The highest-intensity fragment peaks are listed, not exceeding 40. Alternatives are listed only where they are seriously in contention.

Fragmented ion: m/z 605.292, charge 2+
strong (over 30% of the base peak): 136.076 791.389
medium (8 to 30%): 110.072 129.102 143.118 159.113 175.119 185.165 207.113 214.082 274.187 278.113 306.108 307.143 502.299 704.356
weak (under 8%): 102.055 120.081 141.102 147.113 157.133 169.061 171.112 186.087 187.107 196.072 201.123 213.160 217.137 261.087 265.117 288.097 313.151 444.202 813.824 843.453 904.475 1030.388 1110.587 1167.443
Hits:
1) [Formyl]-NYLSSDVEVR 0.85
PTMs: formylation on the N-terminus
Theoretical neutral mass: 1208.5673 Da
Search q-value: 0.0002
Protein: Glycerol-3-phosphate dehydrogenase, mitochondrial (Gpd2, Q64521)
Residues: 381-390
Organism: Mus musculus
Identified fragments: 102.055 is immonium E, 136.076 is immonium Y, 175.119 is y1, 201.123 is internal LS, 274.187 is y2, 278.113 is a2, 288.097 is b2-H2O, 306.108 is b2, 502.299 is y4, 704.356 is y6, 791.389 is y7, 904.475 is y8

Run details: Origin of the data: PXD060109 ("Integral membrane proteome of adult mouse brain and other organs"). The sample analysed here came from Mus musculus. Conditions of this sample: genotype: wild type; material: skeletal muscle; extract: integral membrane fraction (carbonate-extracted); time: adult. Proteolytic enzyme: trypsin.